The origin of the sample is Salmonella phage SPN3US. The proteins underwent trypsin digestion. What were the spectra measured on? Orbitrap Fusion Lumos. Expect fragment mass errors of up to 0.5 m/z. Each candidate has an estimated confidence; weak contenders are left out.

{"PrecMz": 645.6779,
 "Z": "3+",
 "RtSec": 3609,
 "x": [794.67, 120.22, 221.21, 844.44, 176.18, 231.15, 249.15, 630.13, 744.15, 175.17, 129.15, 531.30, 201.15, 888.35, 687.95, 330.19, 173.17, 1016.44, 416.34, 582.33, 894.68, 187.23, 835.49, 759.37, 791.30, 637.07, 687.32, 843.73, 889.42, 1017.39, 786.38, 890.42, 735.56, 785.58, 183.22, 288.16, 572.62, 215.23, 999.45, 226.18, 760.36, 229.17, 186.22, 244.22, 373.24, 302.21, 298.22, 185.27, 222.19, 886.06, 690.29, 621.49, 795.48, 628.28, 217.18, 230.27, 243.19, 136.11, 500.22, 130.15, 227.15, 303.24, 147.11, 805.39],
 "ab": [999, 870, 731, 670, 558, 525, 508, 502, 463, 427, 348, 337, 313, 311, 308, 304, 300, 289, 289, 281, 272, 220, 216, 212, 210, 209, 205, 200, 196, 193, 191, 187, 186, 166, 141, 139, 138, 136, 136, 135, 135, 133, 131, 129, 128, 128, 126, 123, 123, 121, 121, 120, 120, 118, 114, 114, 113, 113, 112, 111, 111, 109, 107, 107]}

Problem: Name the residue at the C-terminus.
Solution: Arginine [R].

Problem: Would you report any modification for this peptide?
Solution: No modification to report.

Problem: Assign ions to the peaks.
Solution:
mz,ion
120.22,imm(F)
175.17,y1
221.21,a2
231.15,b2-H2O
249.15,b2
330.19,b3-H2O
416.34,y3
531.30,y4
628.28,y5-H2O
630.13,y10++
687.32,y11++
744.15,y12++
759.37,y6
791.30,b7
794.67,y13++
844.44,y14++
888.35,y7
889.42,y7 isotope
894.68,y15++
1016.44,y8
1017.39,y8 isotope

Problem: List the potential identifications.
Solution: FTVTLDNKQEIDDLKR
Probability correct: 0.99

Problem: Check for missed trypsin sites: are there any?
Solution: Count: 2. Location: after K8 and K15.